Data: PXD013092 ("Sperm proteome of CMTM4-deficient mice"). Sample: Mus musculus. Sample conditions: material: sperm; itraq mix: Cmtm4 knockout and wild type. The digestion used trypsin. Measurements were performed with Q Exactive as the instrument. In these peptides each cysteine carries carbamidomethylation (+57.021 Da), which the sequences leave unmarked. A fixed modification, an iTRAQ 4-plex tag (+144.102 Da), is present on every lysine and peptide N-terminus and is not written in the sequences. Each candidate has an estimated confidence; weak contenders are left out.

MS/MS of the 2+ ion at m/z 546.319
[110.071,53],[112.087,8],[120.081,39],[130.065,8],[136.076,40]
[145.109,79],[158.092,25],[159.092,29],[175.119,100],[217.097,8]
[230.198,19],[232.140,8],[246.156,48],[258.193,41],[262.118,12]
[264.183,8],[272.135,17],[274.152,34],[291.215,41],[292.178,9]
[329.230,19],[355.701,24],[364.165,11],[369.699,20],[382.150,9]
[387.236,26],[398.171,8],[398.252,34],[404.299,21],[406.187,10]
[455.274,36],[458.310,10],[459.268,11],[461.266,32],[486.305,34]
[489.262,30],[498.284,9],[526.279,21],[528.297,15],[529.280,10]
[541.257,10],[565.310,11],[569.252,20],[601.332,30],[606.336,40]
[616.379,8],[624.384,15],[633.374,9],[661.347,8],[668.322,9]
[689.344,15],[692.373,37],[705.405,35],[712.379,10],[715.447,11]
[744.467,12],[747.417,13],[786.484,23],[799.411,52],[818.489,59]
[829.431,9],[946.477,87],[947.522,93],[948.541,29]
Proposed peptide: ELVFNLGR (prob. 99%)
Chemical formula: C47[13C]3H82N13[15N]O13
Backbone bonds with an ion: 7 of 7
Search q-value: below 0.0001
Order not fixed by the main ion series: none
Fragment matches: 112.087 -> imm(R-NH3), 120.081 -> imm(F), 145.109 -> cleaved tag, 158.092 -> y1-NH3, 175.119 -> y1, 232.140 -> y2, 246.156 -> a1, 274.152 -> b1, 387.236 -> b2, 458.310 -> a3, 459.268 -> y4, 486.305 -> b3, 606.336 -> y5, 633.374 -> b4, 705.405 -> y6, 747.417 -> b5, 818.489 -> y7